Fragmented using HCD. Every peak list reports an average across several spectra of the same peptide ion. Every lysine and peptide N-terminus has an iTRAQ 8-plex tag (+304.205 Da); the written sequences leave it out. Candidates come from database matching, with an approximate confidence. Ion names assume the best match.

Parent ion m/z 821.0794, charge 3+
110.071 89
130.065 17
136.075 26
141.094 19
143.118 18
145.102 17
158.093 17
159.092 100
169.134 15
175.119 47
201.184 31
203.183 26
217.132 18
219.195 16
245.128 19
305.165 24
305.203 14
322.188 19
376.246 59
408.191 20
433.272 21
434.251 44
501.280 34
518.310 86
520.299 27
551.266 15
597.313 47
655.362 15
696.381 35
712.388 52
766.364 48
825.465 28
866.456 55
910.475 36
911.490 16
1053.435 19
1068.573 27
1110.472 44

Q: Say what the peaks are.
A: 159.09 = immonium W; 110.07 = immonium H; 518.31 = y4; 376.25 = b1; 712.39 = y6; 766.36 = b5; 175.12 = y1; 1110.47 = b9; 696.38 = y13-NH3^2+; 501.28 = y4-NH3; 825.47 = y7; 1068.57 = y9; 520.30 = b3; 305.17 = y2-NH3; 433.27 = b2; 322.19 = y2; 1053.44 = b8; 158.09 = y1-NH3; 655.36 = y5

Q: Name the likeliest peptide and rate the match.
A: AGSMDN(deam)GDGIAVGWLGHPVFR - 99%

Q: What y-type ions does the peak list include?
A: y1, y2, y4, y5, y6, y7 and y9.